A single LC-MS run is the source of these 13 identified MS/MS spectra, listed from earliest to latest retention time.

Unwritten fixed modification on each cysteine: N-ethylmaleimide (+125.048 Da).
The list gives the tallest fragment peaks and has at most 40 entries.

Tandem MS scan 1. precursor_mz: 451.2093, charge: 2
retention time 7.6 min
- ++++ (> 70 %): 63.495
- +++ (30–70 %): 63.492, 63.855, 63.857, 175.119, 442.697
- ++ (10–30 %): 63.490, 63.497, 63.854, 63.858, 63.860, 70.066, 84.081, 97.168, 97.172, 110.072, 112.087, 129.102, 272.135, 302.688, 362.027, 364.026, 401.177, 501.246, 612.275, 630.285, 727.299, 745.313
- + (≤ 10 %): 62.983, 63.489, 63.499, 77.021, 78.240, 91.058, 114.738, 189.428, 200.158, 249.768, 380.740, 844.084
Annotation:
y1 +R	175.119
y4 +PND	501.246
y5 +E	630.285
y6 +D	745.313
b2 +RD	272.135
b3 +E	401.177
b5 +PN	612.275
b6 +D	727.299
precursor-NH3++	442.697
immonium P	70.066
immonium R-NH3	112.087
Call: RDEPNDR
Match probability: 0.99

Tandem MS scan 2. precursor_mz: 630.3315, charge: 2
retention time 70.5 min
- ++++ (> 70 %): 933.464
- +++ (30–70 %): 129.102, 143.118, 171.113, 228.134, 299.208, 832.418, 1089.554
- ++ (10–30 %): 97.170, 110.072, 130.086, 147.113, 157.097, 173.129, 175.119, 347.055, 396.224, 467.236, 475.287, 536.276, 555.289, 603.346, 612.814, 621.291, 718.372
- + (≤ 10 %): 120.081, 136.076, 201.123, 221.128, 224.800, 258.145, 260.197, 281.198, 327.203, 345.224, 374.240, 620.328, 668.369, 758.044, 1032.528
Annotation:
y1 +K	147.113
y2 +I	260.197
y3 +N	374.240
y4 +T	475.287
y5 +Q	603.346
y6 +D	718.372
y7 +N	832.418
y8 +T	933.464
y8++	467.236
y9 +V	1032.528
y10 +G	1089.554
b2 +GL	171.113
b3 +G	228.134
b4 +V	327.203
y1-H2O	129.102
y1-NH3	130.086
y10-H2O++	536.276
a2	143.118
a4	299.208
int(GV)	157.097
int(VT-CO)	173.129
int(VT)	201.123
int(GVT)	258.145
Call: GLGVTNDQTNIK
Match probability: 0.99

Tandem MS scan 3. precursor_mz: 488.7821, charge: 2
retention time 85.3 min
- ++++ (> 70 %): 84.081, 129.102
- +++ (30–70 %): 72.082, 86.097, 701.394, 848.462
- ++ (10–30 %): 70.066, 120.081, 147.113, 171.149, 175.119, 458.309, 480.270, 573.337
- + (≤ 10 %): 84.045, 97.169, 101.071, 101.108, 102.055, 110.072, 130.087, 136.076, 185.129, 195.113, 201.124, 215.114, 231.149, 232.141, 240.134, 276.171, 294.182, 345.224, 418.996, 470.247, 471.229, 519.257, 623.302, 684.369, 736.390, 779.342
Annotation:
y1 +R	175.119
y2 +G	232.141
y3 +I	345.224
y4 +L	458.309
y5 +D	573.337
y6 +Q	701.394
y7 +F	848.462
b2 +KF	276.171
b4 +QD	519.257
y2-NH3	215.114
y6-NH3	684.369
a1	101.108
precursor-NH3++	480.270
immonium Q-NH3	84.045
immonium K-NH3	84.081
immonium L/I	86.097
immonium Q	101.071
immonium F	120.081
Call: KFQDLIGR
Match probability: 0.99

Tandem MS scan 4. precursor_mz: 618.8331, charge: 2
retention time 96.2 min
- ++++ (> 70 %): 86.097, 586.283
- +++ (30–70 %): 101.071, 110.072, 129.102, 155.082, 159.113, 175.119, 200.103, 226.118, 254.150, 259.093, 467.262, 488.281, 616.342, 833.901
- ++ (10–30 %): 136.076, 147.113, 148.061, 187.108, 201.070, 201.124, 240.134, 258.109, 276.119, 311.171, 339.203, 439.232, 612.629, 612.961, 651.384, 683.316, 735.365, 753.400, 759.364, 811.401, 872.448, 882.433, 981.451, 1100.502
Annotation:
y1 +E	148.061
y2 +Q	276.119
y6	586.283
b6	651.384
y2-H2O	258.109
y2-NH3	259.093
int(PAA)	240.134
int(PAAA)	311.171
int(PQL)	339.203
int(PAAAQ)	439.232
int(PQLQ)	467.262
immonium L/I	86.097
immonium Q	101.071
Call: LAPQLQPAAAQE
Match probability: 0.90
Further peaks fit a co-eluting peptide: SVSDRDVICHQALER [z=3] - y1 175.119, b2 187.108, y4 488.281, y5 616.342, y6 753.400, b7 759.364, b8 872.448, y7 981.451, b9 1100.502

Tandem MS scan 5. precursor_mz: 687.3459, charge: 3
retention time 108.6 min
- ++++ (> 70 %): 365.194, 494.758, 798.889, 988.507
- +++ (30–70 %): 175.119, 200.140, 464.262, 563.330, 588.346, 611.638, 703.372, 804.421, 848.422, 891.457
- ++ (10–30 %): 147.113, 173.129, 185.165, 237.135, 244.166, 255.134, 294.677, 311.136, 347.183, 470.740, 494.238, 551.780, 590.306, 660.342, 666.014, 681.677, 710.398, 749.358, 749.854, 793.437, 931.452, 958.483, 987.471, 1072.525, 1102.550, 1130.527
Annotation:
y1 +R	175.119
y5	588.346
y5++	294.677
y6 +D	703.372
y7 +T	804.421
y8 +S	891.457
y9 +P	988.507
y9++	494.758
y10 +N	1102.550
y10++	551.780
y13++ +FTM(ox)	749.358
y14++ +V	798.889
y15++ +V	848.422
y16+++ +H	611.638
b3 +NLH	365.194
b4 +V	464.262
b5 +V	563.330
b6 +F	710.398
b8 +TM(ox)	958.483
b9 +N	1072.525
b3-H2O	347.183
b7-H2O	793.437
b8-H2O++	470.740
a2	200.140
precursor-CH4SO+++	666.014
precursor-NH3+++	681.677
int(HV)	237.135
y13++ isotope	749.854
Call: NLHVVFTM(ox)NPSTDGLKDR
Match probability: 0.99

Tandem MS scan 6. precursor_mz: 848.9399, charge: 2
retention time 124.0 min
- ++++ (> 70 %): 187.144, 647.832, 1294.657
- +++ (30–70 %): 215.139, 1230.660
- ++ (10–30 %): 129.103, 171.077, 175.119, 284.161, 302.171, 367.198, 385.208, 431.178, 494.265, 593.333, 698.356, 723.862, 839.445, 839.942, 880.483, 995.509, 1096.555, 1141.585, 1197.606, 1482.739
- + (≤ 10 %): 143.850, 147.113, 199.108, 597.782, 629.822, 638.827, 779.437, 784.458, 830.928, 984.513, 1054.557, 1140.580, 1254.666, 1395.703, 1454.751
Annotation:
y1 +K	147.113
y4 +SM(ox)L	494.265
y5 +V	593.333
y7 +SV	779.437
y8 +T	880.483
y9 +D	995.509
y10 +T	1096.555
y11 +T	1197.606
y12 +P	1294.657
y12++	647.832
y13 +T	1395.703
y13++	698.356
y14 +S	1482.739
b2 +TL	215.139
b3 +S	302.171
y1-H2O	129.103
y12-CH4SO	1230.660
y12-H2O++	638.827
b3-H2O	284.161
b4-H2O	385.208
a2	187.144
int(TP)	199.108
Call: TLSTPTTDTSVVSM(ox)LK
Match probability: 0.99

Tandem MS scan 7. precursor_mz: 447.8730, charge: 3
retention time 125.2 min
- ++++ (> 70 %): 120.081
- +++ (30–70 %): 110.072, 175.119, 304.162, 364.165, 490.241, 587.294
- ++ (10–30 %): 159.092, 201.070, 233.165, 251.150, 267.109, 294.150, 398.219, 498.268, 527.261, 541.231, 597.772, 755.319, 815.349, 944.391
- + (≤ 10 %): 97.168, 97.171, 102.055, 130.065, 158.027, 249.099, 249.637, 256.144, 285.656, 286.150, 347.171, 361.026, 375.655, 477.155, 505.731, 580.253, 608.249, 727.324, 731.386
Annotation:
y1 +R	175.119
y2 +E	304.162
y3 +W	490.241
y4 +P	587.294
y4++	294.150
y5 +C	815.349
y6 +E	944.391
y7++ +H	541.231
y8++ +L	597.772
b3 +FLH	398.219
b4 +E	527.261
b5 +C	755.319
y2-H2O	286.150
a2	233.165
a5	727.324
int(HE-H2O)	249.099
int(LH)	251.150
int(HE)	267.109
int(LHEC)	608.249
immonium E	102.055
immonium H	110.072
immonium F	120.081
immonium W	159.092
Call: FLHECPWER
Match probability: 0.99

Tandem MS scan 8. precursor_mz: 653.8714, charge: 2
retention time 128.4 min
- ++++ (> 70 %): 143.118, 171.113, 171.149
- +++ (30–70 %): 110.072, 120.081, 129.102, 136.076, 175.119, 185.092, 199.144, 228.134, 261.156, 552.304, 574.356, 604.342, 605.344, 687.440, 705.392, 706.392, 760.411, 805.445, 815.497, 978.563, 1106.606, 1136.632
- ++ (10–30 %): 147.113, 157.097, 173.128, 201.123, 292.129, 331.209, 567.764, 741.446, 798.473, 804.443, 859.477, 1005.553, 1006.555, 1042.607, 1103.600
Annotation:
y1 +K	147.113
y2 +N	261.156
y5 +SLL	574.356
y6 +I	687.440
y7 +Q	815.497
y8 +Y	978.563
y10 +GT	1136.632
y11++ +A	604.342
b2 +VA	171.113
b3 +G	228.134
y1-H2O	129.102
y7-NH3	798.473
a2	143.118
immonium Y	136.076
Call: VAGTYQISLLNK
Match probability: 0.99

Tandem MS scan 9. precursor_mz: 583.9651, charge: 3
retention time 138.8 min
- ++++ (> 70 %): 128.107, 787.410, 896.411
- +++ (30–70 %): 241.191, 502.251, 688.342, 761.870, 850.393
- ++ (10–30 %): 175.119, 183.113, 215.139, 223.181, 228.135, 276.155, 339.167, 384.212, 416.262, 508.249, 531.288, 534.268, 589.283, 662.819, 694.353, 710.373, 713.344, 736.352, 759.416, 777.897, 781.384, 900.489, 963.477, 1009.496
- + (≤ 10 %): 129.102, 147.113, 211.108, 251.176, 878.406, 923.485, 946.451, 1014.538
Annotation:
y1 +K	147.113
y2 +E	276.155
y4 +PE	502.251
y5 +S	589.283
y6 +F	736.352
y7 +N	850.393
y8 +L	963.477
b4	534.268
b6 +PG	688.342
b7 +V	787.410
b8 +L	900.489
b9 +N	1014.538
y1-H2O	129.102
y8-NH3	946.451
a7	759.416
Call: RFETPGVLNFSPEEK
Match probability: 0.99

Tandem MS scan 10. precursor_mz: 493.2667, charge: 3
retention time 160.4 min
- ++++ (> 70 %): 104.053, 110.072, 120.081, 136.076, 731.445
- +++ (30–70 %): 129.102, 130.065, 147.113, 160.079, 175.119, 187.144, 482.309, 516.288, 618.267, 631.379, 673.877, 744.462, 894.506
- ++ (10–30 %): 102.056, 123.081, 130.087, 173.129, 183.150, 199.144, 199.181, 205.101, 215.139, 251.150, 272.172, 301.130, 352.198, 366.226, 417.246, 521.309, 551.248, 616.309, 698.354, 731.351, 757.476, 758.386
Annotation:
y1 +K	147.113
y4 +FNI	521.309
y6 +PL	731.445
y6++	366.226
y7 +Y	894.506
y8++ +H	516.288
y11++ +TTL	673.877
y1-H2O	129.102
y1-NH3	130.087
a2	205.101
int(TL-CO)	187.144
int(TL)	215.139
int(LH)	251.150
int(HY)	301.130
int(TLH)	352.198
immonium M	104.053
immonium H	110.072
immonium F	120.081
immonium Y	136.076
Call: MTTLHYPLFNIK
Match probability: 0.99

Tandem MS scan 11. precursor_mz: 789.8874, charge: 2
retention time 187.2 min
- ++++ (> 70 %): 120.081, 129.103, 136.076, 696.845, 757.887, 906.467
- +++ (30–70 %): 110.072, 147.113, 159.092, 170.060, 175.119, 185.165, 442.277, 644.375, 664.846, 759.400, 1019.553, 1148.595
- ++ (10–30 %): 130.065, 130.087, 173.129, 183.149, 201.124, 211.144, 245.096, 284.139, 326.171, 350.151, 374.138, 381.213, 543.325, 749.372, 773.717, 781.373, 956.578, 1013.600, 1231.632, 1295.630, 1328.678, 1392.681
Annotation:
y1 +R	175.119
y4 +PLG	442.277
y5 +T	543.325
y6 +T	644.375
y7 +D	759.400
y8 +F	906.467
y9 +L	1019.553
y10 +E	1148.595
y11 +M(ox)	1295.630
y12 +P	1392.681
y12++	696.845
b2 +WP	284.139
y11-CH4SO	1231.632
y12-CH4SO	1328.678
y12-CH4SO++	664.846
precursor-CH4SO++	757.887
precursor-NH3++	781.373
int(PL-CO)	183.149
int(PL)	211.144
int(PM(ox))	245.096
int(PM(ox)E)	374.138
immonium F	120.081
immonium W	159.092
Call: WPM(ox)ELFDTTPLGR
Match probability: 0.99

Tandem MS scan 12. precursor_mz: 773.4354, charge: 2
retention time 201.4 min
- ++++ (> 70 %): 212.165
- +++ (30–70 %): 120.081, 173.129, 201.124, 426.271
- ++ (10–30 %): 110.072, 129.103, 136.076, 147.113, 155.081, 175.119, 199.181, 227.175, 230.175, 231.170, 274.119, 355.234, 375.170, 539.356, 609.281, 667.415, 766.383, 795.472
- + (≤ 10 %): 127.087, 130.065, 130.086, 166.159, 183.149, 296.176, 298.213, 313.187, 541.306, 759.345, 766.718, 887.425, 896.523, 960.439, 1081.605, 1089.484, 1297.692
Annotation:
y2 +LV	231.170
b2 +LL	227.175
b3 +Q	355.234
b4 +A	426.271
b5 +I	539.356
b6 +Q	667.415
b7 +Q	795.472
b8 +T	896.523
b10 +QG	1081.605
b12-H2O	1297.692
a2	199.181
int(LQA)	313.187
immonium F	120.081
Call: LLQAIQQTQGFSLV
Match probability: 0.99

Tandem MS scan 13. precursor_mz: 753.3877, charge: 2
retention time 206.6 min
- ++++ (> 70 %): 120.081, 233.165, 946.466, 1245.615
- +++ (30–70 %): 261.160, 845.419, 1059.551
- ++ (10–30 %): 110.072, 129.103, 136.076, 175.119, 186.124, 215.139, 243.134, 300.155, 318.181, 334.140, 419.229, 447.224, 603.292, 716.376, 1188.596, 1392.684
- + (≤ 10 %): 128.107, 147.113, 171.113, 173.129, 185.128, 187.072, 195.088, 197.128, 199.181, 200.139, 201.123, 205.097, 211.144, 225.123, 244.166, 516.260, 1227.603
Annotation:
y1 +R	175.119
y3 +CL	516.260
y4 +S	603.292
y5 +L	716.376
y6 +E	845.419
y7 +T	946.466
y8 +L	1059.551
y9 +E	1188.596
y10 +G	1245.615
y11 +F	1392.684
b2 +IF	261.160
b3 +G	318.181
b4 +E	447.224
y10-H2O	1227.603
a2	233.165
a4	419.229
int(LS-CO)	173.129
int(GE)	187.072
int(LT-H2O)	197.128
int(LS)	201.123
int(FG)	205.097
int(LT)	215.139
int(EL-H2O)	225.123
int(EL)	243.134
int(GEL)	300.155
int(FGE)	334.140
immonium F	120.081
Call: IFGELTELSCLR
Match probability: 0.99

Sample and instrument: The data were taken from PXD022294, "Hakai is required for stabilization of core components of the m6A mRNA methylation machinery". The sample is from Drosophila melanogaster. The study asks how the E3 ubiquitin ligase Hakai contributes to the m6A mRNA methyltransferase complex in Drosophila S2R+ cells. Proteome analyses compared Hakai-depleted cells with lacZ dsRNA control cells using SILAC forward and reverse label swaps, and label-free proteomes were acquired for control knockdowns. S2R+ cells depleted by dsRNA over 6 days, MG132 for 6 h before RIPA lysis; SILAC heavy/light lysates mixed 1:1, in-gel trypsin digestion, C18 StageTips; LC-MS/MS on Q Exactive Plus, MaxQuant quantification. Sample conditions: strain: S2R+; material: cells; genotype: control knockdown (lacZ dsRNA). enzyme=trypsin. Instrument: Q Exactive Plus; fragmentation: HCD.